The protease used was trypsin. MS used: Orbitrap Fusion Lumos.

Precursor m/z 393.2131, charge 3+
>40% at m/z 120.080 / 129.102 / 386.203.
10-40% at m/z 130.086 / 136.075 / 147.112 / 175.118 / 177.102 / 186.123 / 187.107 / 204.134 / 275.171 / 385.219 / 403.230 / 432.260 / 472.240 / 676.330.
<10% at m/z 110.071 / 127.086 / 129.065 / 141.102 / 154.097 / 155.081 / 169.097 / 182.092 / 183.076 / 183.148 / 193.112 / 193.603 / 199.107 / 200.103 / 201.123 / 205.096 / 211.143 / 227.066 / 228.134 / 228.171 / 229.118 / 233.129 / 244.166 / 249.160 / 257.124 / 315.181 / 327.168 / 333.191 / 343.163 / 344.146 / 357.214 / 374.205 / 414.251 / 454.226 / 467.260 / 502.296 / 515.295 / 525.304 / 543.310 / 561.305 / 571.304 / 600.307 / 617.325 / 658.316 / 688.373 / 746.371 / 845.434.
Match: GFKVEDVQAGK
Conf.: confident, 99%
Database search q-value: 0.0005
Measured neutral mass: 1176.617 Da
Peak labels: 129.102: y1-H2O; 386.203: y4-NH3; 120.080: immonium F; 275.171: y3; 204.134: y2; 177.102: a2; 147.112: y1; 676.330: b6; 130.086: y1-NH3; 432.260: b4; 385.219: y4-H2O; 403.230: y4; 186.123: y2-H2O; 472.240: KVED internal; 187.107: y2-NH3; 414.251: b4-H2O; 333.191: b3; 561.305: b5; 257.124: QAG internal; 344.146: VED internal; 205.096: b2; 658.316: b6-H2O; 374.205: y10³⁺; 746.371: y7; 617.325: y6; 502.296: y5; 357.214: KVE internal; 845.434: y8; 228.171: KV internal; 200.103: QA internal; 228.134: VQ internal; 315.181: b3-H2O; 229.118: VE internal; 201.123: VE-CO internal; 343.163: DVQ internal; 129.065: AG internal; 193.603: y4-NH3²⁺